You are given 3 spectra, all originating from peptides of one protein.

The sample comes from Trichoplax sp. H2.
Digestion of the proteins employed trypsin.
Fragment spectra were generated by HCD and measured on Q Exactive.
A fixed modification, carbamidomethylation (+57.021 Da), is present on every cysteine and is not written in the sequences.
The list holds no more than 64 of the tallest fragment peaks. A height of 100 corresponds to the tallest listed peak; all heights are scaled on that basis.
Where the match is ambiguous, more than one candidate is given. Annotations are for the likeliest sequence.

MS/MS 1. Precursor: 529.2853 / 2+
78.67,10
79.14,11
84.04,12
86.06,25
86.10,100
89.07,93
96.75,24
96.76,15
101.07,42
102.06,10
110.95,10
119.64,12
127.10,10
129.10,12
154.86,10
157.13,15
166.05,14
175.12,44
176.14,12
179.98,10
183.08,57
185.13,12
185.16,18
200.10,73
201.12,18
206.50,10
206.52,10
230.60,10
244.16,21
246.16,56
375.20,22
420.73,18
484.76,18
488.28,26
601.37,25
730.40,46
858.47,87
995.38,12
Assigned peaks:
imm. L/I	86.10
y7	858.47
b2	200.10
b2-NH3	183.08
y2	246.16
y6	730.40
y1	175.12
imm. Q	101.07
y4	488.28
y5	601.37
y3	375.20
y8-H2O++	484.76
y7-H2O++	420.73
imm. E-H2O	84.04
imm. E	102.06
Peptide: AQQELLEAR
Confidence: 99%
Close rivals: none

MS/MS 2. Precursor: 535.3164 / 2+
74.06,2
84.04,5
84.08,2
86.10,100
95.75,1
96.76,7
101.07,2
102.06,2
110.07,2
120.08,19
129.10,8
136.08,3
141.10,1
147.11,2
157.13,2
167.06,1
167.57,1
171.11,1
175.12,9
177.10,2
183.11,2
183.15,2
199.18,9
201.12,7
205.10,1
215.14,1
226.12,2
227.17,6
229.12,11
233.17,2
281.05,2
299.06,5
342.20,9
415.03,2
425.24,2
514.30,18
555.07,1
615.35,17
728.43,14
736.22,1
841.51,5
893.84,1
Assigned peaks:
imm. L/I	86.10
y4	514.30
y5	615.35
y6	728.43
b2	229.12
y1	175.12
internal IL-CO	199.18
b3	342.20
a2	201.12
internal IL	227.17
imm. E-H2O	84.04
y7	841.51
imm. E	102.06
imm. T	74.06
internal LT	215.14
Peptide: LDILTPIER
Confidence: 99%
Close rivals: none

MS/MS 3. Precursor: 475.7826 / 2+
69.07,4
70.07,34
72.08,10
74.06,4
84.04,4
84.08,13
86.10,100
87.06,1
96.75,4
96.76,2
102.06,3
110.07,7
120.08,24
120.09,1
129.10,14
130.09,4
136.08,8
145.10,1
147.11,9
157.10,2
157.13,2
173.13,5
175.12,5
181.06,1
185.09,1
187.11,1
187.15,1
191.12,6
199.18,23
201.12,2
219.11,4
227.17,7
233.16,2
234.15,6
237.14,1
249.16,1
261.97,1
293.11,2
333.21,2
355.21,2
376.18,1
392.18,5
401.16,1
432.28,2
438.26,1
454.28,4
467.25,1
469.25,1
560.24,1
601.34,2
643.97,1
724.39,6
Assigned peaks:
imm. L/I	86.10
a2	199.18
y1-H2O	129.10
imm. K-NH3	84.08
imm. V	72.08
y1	147.11
imm. Y	136.08
b2	227.17
y6	724.39
y2	234.15
internal YEV	392.18
imm. E-H2O	84.04
y1-NH3	130.09
imm. E	102.06
y4	432.28
internal YE	293.11
y3	333.21
internal VS	187.11
Peptide: ILYEVVSK
Confidence: 98%
Close rivals: none

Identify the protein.
Calponin-homology (CH) domain-containing protein (TRIADDRAFT_58054, B3S2K1, Trichoplax adhaerens).

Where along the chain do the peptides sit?
ILYEVVSK (258-265), LDILTPIER (276-284), AQQELLEAR (613-621).

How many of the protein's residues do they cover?
They cover 26 of 1149 residues (2%).